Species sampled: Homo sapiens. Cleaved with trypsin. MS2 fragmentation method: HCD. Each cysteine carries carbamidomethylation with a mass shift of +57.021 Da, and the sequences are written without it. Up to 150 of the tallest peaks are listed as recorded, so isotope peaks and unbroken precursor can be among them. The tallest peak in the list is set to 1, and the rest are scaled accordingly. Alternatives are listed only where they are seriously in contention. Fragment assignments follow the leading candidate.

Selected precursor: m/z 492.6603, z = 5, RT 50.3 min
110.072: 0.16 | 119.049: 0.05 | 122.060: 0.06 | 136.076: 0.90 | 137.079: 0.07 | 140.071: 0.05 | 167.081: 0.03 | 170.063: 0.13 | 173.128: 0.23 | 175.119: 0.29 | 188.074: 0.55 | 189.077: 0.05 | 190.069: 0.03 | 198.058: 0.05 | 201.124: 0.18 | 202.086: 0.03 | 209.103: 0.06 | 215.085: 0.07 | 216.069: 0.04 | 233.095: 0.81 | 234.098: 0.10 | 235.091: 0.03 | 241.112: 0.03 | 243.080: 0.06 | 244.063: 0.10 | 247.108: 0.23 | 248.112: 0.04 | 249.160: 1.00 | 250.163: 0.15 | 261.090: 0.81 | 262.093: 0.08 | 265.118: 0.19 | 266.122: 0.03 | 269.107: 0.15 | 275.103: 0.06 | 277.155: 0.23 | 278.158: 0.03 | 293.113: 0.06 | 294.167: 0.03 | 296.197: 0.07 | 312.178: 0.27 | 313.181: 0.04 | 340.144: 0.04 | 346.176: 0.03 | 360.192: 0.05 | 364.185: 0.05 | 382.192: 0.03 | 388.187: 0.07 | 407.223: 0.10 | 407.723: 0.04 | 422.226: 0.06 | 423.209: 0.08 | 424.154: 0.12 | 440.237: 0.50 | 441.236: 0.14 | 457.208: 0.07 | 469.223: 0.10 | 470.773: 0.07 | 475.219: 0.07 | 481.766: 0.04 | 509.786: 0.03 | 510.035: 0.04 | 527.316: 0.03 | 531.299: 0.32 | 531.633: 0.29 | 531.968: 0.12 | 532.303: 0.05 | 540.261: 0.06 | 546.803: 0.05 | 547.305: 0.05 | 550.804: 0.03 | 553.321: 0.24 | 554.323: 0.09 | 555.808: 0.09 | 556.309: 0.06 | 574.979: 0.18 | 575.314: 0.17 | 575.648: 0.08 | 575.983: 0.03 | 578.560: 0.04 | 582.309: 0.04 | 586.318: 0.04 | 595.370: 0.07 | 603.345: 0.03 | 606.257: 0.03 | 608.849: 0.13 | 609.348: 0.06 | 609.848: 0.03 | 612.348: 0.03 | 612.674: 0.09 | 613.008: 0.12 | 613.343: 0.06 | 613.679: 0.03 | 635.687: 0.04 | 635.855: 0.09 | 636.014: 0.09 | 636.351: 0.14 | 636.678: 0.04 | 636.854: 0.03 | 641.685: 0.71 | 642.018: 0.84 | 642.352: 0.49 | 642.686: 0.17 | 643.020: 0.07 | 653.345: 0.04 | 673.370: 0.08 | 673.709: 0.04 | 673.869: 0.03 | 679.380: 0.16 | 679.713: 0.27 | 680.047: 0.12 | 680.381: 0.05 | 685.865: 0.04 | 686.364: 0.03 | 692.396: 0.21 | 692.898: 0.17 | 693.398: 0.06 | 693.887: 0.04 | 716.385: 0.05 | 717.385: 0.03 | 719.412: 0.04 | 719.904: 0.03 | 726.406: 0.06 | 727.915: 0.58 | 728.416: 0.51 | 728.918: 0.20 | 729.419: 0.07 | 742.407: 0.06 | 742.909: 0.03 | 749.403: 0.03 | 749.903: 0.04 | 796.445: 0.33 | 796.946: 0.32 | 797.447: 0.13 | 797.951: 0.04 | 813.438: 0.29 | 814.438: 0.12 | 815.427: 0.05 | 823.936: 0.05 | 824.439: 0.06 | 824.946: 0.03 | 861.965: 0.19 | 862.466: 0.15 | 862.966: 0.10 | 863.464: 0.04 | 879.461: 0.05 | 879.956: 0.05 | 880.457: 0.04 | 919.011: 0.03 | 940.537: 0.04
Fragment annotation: y1 at 175.119, y2 at 312.178, y3 at 440.237, y4 at 553.321, y5 at 716.385, y6 at 813.438, y6^2 at 407.223, y9^2 at 586.318, y10^2 at 635.855, y11^2 at 692.396, y12^2 at 727.915, y13^2 at 796.445, y13^3 at 531.299, y14^2 at 861.965, y14^3 at 574.979, y15^3 at 612.674, y16^3 at 641.685, y17^3 at 679.380, b2 at 261.090, b3 at 424.154, y2-H2O at 294.167, y3-H2O at 422.226, y3-NH3 at 423.209, b2-H2O at 243.080, b5-H2O at 606.257, a2 at 233.095, int LS-CO at 173.128, int LS at 201.124, int HA at 209.103, int MH-CO at 241.112, int YL-CO at 249.160, int EY-CO at 265.118, int MH at 269.107, int EY-H2O at 275.103, int YL at 277.155, int EY at 293.113, int MHA at 340.144, int YLS-H2O at 346.176, int YLS at 364.185, int LMH at 382.192, int SLMH at 469.223, immonium H at 110.072, immonium Y at 136.076, immonium Y+i at 137.079, a2+i at 234.098, int YL-CO+i at 250.163, b2+i at 262.093, int EY-CO+i at 266.122, int YL+i at 278.158, y2+i at 313.181, y6^2+i at 407.723, y3+i at 441.236, y13^3+i at 531.633, y13^3+2i at 531.968, y13^3+3i at 532.303, y4+i at 554.323, y14^3+i at 575.314, y14^3+2i at 575.648, y14^3+3i at 575.983, y15^3+i at 613.008, y15^3+2i at 613.343, y15^3+3i at 613.679, y16^3+i at 642.018, y16^3+2i at 642.352, y16^3+3i at 642.686, y17^3+i at 679.713, y17^3+2i at 680.047, y17^3+3i at 680.381, y11^2+i at 692.898, y11^2+2i at 693.398, y5+i at 717.385, y12^2+i at 728.416, y12^2+2i at 728.918, y12^2+3i at 729.419, y13^2+i at 796.946, y13^2+2i at 797.447, y13^2+3i at 797.951, y6+i at 814.438, y14^2+i at 862.466, y14^2+2i at 862.966, y14^2+3i at 863.464
Hits:
* MEYLSLMHAIVRTTPYLQHR: 99%
Formula: C110H175N31O29S2
Mass error: +1.5 ppm
Bonds covered: 16 of 19
Protein: NCK-interacting protein with SH3 domain (NCKIPSD, Q9NZQ3)
Protein positions: 658-677
Stretches of unproven order: M1-E2, R12-T14